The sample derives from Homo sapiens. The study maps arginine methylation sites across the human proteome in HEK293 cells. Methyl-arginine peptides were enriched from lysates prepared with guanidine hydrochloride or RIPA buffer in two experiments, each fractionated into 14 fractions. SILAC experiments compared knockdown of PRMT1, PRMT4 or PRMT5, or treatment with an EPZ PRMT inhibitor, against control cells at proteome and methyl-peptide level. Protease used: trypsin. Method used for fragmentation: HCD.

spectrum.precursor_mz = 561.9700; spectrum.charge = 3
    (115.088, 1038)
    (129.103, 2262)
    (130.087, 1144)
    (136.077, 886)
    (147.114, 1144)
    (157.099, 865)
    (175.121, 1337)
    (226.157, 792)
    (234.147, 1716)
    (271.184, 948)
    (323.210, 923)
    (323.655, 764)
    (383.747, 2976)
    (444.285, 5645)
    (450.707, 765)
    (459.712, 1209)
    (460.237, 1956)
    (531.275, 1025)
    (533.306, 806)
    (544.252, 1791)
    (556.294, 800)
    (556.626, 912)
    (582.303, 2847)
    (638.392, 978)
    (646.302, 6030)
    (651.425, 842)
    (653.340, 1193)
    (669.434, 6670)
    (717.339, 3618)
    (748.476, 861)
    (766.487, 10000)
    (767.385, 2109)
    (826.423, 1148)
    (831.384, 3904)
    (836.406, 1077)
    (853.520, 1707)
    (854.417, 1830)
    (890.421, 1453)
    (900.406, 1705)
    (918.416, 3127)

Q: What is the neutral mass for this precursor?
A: Neutral mass: 1682.888 Da; formula: (m/z − 1.00728) × 3.

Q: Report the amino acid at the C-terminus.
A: The residue is lysine (K).

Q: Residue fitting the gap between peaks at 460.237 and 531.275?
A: The gap amounts to 71.038; the matching residue is alanine (A) at residue mass 71.037.

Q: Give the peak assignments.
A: 129.10 -> y1-H2O, 130.09 -> y1-NH3, 147.11 -> y1, 157.10 -> internal VG, 226.16 -> internal PK, 234.15 -> y2, 323.21 -> internal PPK, 323.66 -> b6++, 383.75 -> y7++, 444.29 -> y4, 450.71 -> b9-H2O++, 459.71 -> b9++, 460.24 -> b4, 531.28 -> b5, 556.29 -> precursor-NH3+++, 556.63 -> precursor-NH3+++ isotope, 582.30 -> b6-CH4SO, 646.30 -> b6, 651.43 -> y6-H2O, 653.34 -> b7-CH4SO, 669.43 -> y6, 717.34 -> b7, 748.48 -> y7-H2O, 766.49 -> y7, 767.39 -> b8-CH4SO, 831.38 -> b8, 853.52 -> y8, 854.42 -> b9-CH4SO, 890.42 -> a9, 900.41 -> b9-H2O, 918.42 -> b9

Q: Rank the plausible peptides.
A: {"RVGM(+15.99)ADANSPPKPLSK": "99%"}